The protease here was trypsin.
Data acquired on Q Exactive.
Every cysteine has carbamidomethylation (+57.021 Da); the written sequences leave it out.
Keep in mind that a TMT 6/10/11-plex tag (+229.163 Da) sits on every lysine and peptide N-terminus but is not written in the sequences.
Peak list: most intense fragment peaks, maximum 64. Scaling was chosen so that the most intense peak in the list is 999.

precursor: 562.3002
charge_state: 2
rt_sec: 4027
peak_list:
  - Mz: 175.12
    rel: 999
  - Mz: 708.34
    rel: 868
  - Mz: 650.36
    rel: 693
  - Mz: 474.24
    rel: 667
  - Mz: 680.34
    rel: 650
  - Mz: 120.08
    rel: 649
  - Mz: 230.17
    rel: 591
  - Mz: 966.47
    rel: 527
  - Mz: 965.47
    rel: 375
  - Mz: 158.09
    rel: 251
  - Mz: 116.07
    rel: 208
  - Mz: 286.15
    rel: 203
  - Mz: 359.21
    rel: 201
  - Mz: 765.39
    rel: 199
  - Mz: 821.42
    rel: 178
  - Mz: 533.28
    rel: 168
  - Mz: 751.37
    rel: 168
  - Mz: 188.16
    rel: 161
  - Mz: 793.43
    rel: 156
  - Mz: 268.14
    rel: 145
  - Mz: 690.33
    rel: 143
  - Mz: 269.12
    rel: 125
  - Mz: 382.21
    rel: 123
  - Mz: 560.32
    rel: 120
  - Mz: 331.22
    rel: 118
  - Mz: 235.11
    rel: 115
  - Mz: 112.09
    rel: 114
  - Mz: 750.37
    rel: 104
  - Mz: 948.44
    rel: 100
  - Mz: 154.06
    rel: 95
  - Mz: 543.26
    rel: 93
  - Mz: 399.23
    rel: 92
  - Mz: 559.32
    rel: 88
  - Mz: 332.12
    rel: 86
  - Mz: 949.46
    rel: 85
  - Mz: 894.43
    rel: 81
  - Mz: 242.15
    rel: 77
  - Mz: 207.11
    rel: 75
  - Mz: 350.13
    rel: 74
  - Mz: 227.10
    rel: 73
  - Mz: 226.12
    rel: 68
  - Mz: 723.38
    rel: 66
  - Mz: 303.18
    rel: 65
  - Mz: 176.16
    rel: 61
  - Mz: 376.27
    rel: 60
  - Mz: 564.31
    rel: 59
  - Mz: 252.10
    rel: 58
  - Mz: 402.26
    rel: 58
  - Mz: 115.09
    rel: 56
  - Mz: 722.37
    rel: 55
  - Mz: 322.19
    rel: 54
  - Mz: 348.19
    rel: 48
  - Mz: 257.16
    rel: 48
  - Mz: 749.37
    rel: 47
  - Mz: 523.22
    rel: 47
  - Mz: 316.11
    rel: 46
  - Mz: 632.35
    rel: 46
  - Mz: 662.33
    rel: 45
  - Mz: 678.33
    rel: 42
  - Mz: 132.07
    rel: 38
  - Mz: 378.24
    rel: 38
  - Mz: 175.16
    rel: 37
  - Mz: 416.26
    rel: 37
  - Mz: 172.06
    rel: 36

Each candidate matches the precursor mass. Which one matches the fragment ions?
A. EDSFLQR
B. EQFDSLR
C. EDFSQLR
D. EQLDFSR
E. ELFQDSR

A, namely EDSFLQR.

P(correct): 98%
Ions assigned: y_1 = 175.12; y_2 = 303.18; y_3 = 416.26; y_5 = 650.36; y_6 = 765.39; b_1 = 359.21; b_2 = 474.24; b_4 = 708.34; b_5 = 821.42; y_1-NH3 = 158.09; y_2-NH3 = 286.15; y_3-NH3 = 399.23; y_5-H2O = 632.35; b_3-H2O = 543.26; b_4-H2O = 690.33; a_1 = 331.22; a_3 = 533.28; a_4 = 680.34; a_5 = 793.43; int(SF-CO) = 207.11; int(SF) = 235.11; int(LQ) = 242.15; int(DSF-H2O) = 332.12; int(SFL) = 348.19; int(DSF) = 350.13; imm R-NH3 = 112.09; imm F = 120.08; tag ion = 230.17